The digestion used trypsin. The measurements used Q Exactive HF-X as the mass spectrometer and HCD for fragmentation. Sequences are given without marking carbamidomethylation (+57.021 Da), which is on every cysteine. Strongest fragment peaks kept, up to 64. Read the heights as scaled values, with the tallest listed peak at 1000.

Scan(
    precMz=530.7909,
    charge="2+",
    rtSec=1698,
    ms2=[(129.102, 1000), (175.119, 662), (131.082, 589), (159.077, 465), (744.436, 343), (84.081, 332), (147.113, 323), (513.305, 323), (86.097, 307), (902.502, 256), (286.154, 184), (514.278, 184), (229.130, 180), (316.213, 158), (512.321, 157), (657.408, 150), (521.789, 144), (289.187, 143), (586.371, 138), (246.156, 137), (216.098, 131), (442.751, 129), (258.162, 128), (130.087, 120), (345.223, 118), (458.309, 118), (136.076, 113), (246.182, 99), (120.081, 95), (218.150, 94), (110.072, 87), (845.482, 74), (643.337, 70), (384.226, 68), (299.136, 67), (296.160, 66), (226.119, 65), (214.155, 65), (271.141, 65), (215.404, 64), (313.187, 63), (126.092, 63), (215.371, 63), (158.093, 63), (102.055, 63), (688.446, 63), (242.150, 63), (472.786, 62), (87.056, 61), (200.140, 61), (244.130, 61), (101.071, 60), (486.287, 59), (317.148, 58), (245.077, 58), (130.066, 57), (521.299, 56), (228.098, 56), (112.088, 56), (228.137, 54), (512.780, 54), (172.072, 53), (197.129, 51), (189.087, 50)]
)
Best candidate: SAGTSAQLVAR (near certain, 99%)
Molecular formula: C43H77N15O16
Precursor mass error: -0.0 ppm
Intensity explained: 48%
Cleavages seen: 9 of 10
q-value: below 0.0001
Residues whose order the peaks leave open: S1-A2
Fragment assignments:
175.119 y1
131.082 a2
159.077 b2
744.436 y7
86.097 Imm-L/I
902.502 y9
229.130 y2-NH3
657.408 y6
521.789 parent-H2O^2
586.371 y5
246.156 y2
216.098 b3
442.751 y9-H2O^2
345.223 y3
458.309 y4
845.482 y8
299.136 b4-H2O
214.155 int QL-CO
313.187 int AQL
158.093 y1-NH3
242.150 int QL
101.071 Imm-Q
317.148 b4
112.088 Imm-R-NH3
189.087 int TS